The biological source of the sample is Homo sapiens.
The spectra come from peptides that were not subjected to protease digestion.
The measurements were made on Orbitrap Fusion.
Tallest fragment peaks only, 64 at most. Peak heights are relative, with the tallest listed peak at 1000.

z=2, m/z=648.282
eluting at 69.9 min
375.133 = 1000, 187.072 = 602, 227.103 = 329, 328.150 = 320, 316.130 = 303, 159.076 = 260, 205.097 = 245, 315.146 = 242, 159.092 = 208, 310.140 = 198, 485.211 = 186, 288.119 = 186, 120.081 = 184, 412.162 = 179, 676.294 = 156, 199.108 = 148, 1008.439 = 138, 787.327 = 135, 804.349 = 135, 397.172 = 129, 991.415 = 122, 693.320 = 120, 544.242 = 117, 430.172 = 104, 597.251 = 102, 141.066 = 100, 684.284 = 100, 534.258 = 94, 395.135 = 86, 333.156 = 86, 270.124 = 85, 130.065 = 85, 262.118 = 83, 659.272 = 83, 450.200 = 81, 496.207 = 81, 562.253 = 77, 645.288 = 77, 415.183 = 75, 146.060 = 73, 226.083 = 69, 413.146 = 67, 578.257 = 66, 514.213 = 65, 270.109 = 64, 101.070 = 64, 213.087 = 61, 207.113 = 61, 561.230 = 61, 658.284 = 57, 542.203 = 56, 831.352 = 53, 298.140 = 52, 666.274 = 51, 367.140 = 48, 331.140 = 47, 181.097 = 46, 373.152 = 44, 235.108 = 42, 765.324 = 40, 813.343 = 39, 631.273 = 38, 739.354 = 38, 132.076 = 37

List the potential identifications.
1. GETPETSFNQW [high]

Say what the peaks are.
immonium Q = 101.07; immonium F = 120.08; a2 = 159.08; immonium W = 159.09; b2 = 187.07; y1 = 205.10; b3-H2O = 270.11; b3 = 288.12; internal ETP-H2O = 310.14; y2-H2O = 315.15; y2-NH3 = 316.13; internal ETP = 328.15; y2 = 333.16; internal PETS = 415.18; y3-NH3 = 430.17; internal TSFN = 450.20; b5-H2O = 496.21; b5 = 514.21; internal PETSF = 562.25; b6-H2O = 597.25; internal PETSFN = 676.29; b7-H2O = 684.28; y6-NH3 = 765.32; b8-H2O = 831.35; y8-NH3 = 991.42; y8 = 1008.44

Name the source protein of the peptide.
Ectopic P granules protein 5 homolog (EPG5, Q9HCE0), residues 957 to 967.

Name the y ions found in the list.
y1, y2 and y8.

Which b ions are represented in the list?
b2, b3 and b5.

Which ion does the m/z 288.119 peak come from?
At m/z 288.119 the ion is b3, which denotes the first 3 residues (GET), charge 1+.